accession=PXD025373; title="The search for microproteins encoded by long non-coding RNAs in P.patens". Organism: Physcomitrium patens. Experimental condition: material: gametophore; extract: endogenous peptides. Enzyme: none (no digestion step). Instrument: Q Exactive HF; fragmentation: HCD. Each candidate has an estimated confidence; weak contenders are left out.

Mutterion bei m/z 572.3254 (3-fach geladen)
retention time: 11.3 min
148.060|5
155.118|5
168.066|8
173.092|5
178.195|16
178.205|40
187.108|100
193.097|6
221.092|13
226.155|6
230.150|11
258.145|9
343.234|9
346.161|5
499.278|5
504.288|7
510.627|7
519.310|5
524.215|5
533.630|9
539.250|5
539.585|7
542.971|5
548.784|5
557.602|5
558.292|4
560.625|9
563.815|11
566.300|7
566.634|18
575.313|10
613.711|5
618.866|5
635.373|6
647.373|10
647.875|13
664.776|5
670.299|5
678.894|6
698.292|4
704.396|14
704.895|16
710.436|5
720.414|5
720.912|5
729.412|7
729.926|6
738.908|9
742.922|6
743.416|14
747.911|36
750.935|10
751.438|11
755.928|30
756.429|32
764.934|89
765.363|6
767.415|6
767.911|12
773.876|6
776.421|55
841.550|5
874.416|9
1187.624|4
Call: TKIKEKLPGHHSTAPA
ID confidence: 99%
Other contenders: none close
Modifications: none | Mass error: +1.0 ppm | Explained intensity: 42% | Bonds covered: 7 of 15 | Taxon: Physcomitrium patens | Order not fixed by the main ion series: T1-K2, K4-L7, P8-H11, P15-A16
Assignments:
187.108  y2
258.145  y3
874.416  y9
743.416  y14++
230.150  b2
343.234  b3
841.550  b7
635.373  b11++
678.894  b12++
729.412  b13++
764.934  b14++
720.414  b13-H2O++
755.928  b14-H2O++
173.092  int. TA
720.912  b13-H2O++ M+1
756.429  b14-H2O++ M+1